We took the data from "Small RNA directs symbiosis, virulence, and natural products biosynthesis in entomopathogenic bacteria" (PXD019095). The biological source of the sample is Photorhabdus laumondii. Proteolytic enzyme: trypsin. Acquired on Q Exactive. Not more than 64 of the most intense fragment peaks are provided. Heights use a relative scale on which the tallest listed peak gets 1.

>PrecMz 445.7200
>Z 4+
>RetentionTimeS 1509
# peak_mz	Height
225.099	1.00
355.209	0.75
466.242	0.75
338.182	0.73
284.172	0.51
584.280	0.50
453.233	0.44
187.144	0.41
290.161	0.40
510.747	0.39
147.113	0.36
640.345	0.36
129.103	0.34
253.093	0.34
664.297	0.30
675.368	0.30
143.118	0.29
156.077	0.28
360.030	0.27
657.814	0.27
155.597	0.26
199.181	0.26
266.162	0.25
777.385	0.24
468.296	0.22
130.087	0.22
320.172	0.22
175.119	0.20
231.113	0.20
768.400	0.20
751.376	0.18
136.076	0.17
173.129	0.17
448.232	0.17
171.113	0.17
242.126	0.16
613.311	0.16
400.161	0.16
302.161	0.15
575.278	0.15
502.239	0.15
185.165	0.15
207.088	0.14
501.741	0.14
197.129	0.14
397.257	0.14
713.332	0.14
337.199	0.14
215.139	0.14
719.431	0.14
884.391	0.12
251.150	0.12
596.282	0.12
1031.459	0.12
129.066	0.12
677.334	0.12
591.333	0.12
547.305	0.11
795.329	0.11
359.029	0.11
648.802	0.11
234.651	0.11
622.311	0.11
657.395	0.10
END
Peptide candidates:
1) HSIQFFDHQGDALHK	firm
Modified residues: none
Formula: C80H114N24O23
Calculated monoisotopic mass: 1778.8489 Da
Precursor mass error: +1.1 ppm
Intensity explained: 56%
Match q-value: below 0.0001
Protein: Hemin-degrading factor (GPY51_01925, A0A6L9JJ53)
Organism: Photorhabdus laumondii
Precursor neutral mass: 1778.851 Da
Peak identities: 129.103 = y1-H2O; 130.087 = y1-NH3; 147.113 = y1; 207.088 = b2-H2O; 225.099 = b2; 234.651 = y4++; 251.150 = internal LH; 253.093 = internal DH; 266.162 = y2-H2O; 284.172 = y2; 320.172 = b3-H2O; 338.182 = b3; 397.257 = y3; 400.161 = internal FDH; 448.232 = b4-H2O; 453.233 = y8++; 466.242 = b4; 468.296 = y4; 501.741 = y9-H2O++; 502.239 = y9-NH3++; 510.747 = y9++; 575.278 = y10-H2O++; 584.280 = y10++; 596.282 = b5-NH3; 613.311 = b5; 640.345 = y6; 657.814 = y11++; 713.332 = y12-NH3++; 751.376 = y7-NH3; 768.400 = y7